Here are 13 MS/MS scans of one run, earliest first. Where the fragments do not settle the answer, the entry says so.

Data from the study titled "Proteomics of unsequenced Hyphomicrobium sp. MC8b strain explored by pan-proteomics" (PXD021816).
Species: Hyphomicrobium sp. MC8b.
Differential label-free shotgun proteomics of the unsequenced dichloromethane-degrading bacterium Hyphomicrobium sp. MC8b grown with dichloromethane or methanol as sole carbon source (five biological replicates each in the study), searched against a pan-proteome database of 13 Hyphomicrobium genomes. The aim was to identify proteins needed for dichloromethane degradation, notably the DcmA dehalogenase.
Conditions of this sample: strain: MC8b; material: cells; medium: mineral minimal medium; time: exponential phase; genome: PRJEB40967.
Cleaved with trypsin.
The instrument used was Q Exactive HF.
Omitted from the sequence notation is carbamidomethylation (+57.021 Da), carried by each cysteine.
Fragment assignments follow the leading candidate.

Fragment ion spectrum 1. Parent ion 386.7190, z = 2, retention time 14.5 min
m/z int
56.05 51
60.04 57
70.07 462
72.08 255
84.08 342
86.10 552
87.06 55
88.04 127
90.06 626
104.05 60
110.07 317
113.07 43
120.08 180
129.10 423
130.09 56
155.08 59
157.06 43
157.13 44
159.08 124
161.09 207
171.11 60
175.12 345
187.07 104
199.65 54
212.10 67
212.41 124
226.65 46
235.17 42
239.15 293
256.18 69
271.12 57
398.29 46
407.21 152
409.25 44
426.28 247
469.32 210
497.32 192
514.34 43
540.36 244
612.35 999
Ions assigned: imm(V) at 72.08, imm(D) at 88.04, y1 at 90.06, y2 at 161.09, b2-17 at 239.15, b2 at 256.18, a4 at 398.29, b4-17 at 409.25, b4 at 426.28, a5 at 469.32, b5 at 497.32, b6 at 612.35
Top candidate: VRVAADAA
Confidence: probable, 85%
Precursor error: -0.6 ppm; Neutral mass: 771.423 Da

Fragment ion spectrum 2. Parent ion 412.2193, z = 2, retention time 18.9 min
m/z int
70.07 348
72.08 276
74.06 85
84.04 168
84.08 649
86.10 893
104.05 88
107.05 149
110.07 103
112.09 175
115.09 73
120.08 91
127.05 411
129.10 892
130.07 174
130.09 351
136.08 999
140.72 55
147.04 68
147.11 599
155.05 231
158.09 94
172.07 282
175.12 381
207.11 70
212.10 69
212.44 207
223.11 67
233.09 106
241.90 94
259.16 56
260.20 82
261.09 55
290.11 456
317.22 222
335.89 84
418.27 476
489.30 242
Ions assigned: imm(T) at 74.06, imm(K-17) at 84.08, imm(L/I) at 86.10, y1-18 at 129.10, y1-17 at 130.09, imm(Y) at 136.08, y1 at 147.11, b2-17 at 155.05, b2 at 172.07, y2 at 260.20, y3 at 317.22, y4 at 418.27, y5 at 489.30
Top candidate: GNYATGLK
Confidence: probable, 95%
Precursor error: +0.6 ppm; Neutral mass: 822.424 Da

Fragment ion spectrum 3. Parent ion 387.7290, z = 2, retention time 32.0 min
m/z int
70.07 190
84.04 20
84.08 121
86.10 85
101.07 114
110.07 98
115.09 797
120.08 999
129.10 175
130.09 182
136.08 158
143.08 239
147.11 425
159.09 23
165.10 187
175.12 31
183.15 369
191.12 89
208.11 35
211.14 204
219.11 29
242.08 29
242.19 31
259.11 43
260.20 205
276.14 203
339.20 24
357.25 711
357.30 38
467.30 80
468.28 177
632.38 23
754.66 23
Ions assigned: imm(P) at 70.07, imm(Q-17) at 84.04, imm(K-17) at 84.08, imm(L/I) at 86.10, imm(Q) at 101.07, a2 at 115.09, imm(F) at 120.08, y1-18 at 129.10, y1-17 at 130.09, b2 at 143.08, y1 at 147.11, int(PL-28) at 183.15, int(AF-28) at 191.12, int(PL) at 211.14, int(AF) at 219.11, y2-18 at 242.19, y2 at 260.20, int(FQ) at 276.14, int(QPL) at 339.20, y3 at 357.25, y4-18 at 467.30, y4-17 at 468.28, y5 at 632.38
Top candidate: AAFQPLK
Confidence: possible, 60%
Neutral mass: 773.443 Da

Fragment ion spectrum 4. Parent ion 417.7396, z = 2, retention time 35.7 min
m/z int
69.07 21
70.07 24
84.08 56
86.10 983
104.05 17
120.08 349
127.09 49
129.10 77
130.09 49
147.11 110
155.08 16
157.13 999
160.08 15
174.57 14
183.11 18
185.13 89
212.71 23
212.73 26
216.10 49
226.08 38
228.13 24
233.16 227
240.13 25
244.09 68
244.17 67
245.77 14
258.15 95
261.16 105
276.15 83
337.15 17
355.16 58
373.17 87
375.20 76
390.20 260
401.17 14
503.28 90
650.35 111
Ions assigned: imm(K-17) at 84.08, imm(L/I) at 86.10, imm(F) at 120.08, y1-18 at 129.10, y1-17 at 130.09, y1 at 147.11, a2 at 157.13, b2 at 185.13, int(NE-28) at 216.10, int(NE-18) at 226.08, int(IN) at 228.13, int(IF-28) at 233.16, int(NE) at 244.09, y2-18 at 258.15, int(IF) at 261.16, y2 at 276.15, y3-17 at 373.17, int(FIN) at 375.20, y3 at 390.20, y4 at 503.28, y5 at 650.35
Top candidate: AIFINEK
Confidence: probable, 85%
Precursor error: -0.1 ppm; Neutral mass: 833.465 Da

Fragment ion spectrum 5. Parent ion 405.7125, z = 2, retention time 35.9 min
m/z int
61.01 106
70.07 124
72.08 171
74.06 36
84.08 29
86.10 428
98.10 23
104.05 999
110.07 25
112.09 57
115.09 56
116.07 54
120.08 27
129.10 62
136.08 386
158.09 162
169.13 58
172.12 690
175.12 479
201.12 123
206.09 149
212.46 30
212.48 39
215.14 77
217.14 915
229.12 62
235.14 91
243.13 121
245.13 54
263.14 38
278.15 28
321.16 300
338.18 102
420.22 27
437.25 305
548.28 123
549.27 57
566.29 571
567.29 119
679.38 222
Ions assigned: no ion series assigned
Top candidate: not identified
Neutral mass: 809.410 Da

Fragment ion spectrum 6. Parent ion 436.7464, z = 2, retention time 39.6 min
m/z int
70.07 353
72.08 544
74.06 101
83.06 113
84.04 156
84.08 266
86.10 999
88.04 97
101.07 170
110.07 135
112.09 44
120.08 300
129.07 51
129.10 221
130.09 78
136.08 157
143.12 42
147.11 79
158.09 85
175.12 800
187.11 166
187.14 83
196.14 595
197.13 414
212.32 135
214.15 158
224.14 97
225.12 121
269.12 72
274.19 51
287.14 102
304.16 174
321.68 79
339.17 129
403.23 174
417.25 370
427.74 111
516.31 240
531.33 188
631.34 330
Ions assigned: no ion series assigned
Top candidate: no reliable match
Neutral mass: 871.478 Da

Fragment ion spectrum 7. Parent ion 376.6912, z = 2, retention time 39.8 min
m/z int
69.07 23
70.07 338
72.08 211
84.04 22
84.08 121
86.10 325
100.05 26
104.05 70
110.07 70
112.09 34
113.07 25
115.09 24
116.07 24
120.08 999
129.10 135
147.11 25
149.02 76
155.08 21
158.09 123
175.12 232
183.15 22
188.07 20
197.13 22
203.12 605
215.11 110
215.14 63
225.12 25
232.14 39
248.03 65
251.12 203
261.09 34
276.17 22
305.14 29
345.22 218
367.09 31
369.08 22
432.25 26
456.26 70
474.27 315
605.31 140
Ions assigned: no ion series assigned
Top candidate: unknown
Neutral mass: 751.368 Da

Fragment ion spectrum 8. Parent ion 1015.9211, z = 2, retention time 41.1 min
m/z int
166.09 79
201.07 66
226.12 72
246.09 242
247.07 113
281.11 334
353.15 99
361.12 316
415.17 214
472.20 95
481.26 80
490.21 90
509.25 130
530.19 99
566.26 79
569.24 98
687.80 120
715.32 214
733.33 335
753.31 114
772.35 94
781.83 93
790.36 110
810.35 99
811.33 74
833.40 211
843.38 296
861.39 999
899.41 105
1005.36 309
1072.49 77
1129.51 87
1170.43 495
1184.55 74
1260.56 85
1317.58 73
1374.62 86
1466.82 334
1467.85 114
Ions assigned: y1 at 166.09, b2-18 at 226.12, int(GGM) at 246.09, int(MD) at 247.07, y2 at 281.11, int(AGHS) at 353.15, int(GGMD) at 361.12, b5 at 509.25, b16^2+ at 687.80, b7-18 at 715.32, b7 at 733.33, b17^2+ at 753.31, b8-18 at 772.35, b18^2+ at 781.83, b8 at 790.36, b19^2+ at 810.35, a9 at 833.40, b9-18 at 843.38, b9 at 861.39, b12 at 1072.49, b13 at 1129.51, y13 at 1170.43, b14 at 1260.56, b15 at 1317.58, b16 at 1374.62
Top candidate: KDAGHSHGAPGGGMGGMGGMDF
Confidence: confident, 99%
Precursor error: +4.1 ppm; Neutral mass: 2029.828 Da

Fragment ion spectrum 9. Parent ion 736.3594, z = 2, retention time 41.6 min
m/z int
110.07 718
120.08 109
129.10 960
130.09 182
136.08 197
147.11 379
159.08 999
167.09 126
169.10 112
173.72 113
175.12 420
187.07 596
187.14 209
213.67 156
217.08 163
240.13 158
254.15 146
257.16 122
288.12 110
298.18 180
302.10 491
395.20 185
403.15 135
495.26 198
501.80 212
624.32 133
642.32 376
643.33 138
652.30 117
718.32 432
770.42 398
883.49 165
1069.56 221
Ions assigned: no ion series assigned
Top candidate: no confident match
Neutral mass: 1470.704 Da

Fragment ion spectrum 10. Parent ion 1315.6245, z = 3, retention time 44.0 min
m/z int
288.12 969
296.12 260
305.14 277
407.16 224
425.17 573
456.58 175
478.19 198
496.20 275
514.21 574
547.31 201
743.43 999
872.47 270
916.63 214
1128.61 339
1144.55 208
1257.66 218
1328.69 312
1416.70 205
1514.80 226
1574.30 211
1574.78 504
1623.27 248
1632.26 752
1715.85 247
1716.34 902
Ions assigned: no ion series assigned
Top candidate: no confident match
Neutral mass: 3943.852 Da

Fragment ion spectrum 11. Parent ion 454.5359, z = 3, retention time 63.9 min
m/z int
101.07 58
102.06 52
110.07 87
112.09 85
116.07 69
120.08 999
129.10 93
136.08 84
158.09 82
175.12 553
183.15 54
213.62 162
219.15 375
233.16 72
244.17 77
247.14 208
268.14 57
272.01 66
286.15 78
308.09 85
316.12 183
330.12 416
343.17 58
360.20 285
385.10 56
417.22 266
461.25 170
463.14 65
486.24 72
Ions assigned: no ion series assigned
Top candidate: not identified
Neutral mass: 1360.586 Da

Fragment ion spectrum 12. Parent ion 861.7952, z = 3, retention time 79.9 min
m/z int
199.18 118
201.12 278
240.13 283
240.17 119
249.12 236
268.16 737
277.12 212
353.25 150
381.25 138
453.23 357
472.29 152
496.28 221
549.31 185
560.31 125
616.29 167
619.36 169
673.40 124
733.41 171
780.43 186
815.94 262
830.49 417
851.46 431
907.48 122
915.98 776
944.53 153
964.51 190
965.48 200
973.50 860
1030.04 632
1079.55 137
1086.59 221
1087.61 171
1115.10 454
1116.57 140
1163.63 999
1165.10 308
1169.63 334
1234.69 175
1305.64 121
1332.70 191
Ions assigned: no ion series assigned
Top candidate: no reliable match
Neutral mass: 2582.364 Da

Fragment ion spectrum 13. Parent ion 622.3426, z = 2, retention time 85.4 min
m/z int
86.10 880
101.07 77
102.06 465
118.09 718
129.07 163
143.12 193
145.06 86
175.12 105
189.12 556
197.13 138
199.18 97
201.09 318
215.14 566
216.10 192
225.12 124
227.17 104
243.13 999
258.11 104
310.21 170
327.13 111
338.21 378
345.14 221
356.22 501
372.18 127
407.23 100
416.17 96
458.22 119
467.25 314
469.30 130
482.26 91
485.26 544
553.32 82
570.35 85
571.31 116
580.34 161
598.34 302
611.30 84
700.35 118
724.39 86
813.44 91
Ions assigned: imm(L/I) at 86.10, int(GA-28) at 101.07, a1 at 102.06, y1 at 118.09, int(GA) at 129.07, int(SG) at 145.06, y2 at 189.12, int(LI-28) at 199.18, int(AE) at 201.09, a2 at 215.14, int(SGA) at 216.10, b2-18 at 225.12, int(LI) at 227.17, b2 at 243.13, int(GAE) at 258.11, b3-18 at 338.21, int(SGAE) at 345.14, b3 at 356.22, b4-18 at 467.25, int(LIEI) at 469.30, b4 at 485.26, a5 at 570.35, b5-18 at 580.34, b5 at 598.34
Top candidate: ELIEIISGAEAV
Confidence: probable, 95%
Precursor error: -0.1 ppm; Neutral mass: 1242.671 Da